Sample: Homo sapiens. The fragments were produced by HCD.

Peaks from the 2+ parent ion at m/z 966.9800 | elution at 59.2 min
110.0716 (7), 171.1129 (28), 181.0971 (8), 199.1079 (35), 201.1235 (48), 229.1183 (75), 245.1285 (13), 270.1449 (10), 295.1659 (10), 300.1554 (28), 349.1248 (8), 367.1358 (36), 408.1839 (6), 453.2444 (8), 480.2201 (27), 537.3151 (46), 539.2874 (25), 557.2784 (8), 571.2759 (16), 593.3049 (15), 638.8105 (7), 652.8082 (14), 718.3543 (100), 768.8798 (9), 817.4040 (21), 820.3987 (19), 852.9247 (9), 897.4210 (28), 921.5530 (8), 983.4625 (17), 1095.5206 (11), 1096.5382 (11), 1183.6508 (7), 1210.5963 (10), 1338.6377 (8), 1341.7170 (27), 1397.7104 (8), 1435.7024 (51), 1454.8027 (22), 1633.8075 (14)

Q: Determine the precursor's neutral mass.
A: The neutral mass is 1931.945 Da, from (m/z − 1.00728) × 2.

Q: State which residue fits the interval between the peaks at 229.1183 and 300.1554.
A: That is a gap of 71.0371, so it matches alanine (A) (residue mass 71.0371).

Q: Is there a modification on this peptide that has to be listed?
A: Nope.

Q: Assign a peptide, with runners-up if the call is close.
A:
1. DLAPTPGANLYGSHPFYL [99%]

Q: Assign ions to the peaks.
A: 295.1659 y2; 539.2874 y4; 820.3987 y7; 983.4625 y8; 1096.5382 y9; 1210.5963 y10; 1338.6377 y12; 1435.7024 y13; 718.3543 y13++; 768.8798 y14++; 1633.8075 y15; 817.4040 y15++; 852.9247 y16++; 229.1183 b2; 300.1554 b3; 201.1235 a2; 171.1129 int. PT-CO; 181.0971 int. PT-H2O; 199.1079 int. PT; 245.1285 int. PF; 270.1449 int. APT; 453.2444 int. PGANL; 110.0716 immonium H

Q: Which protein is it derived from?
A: Lysosomal alpha-glucosidase (GAA, P10253), residues 282 to 299.

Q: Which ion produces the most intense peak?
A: The ion y13++ accounts for m/z 718.3543: the last 13 residues (PGANLYGSHPFYL), charge 2+.

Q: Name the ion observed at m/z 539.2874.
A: m/z 539.2874 represents y4, namely the last 4 residues (PFYL), charge 1+.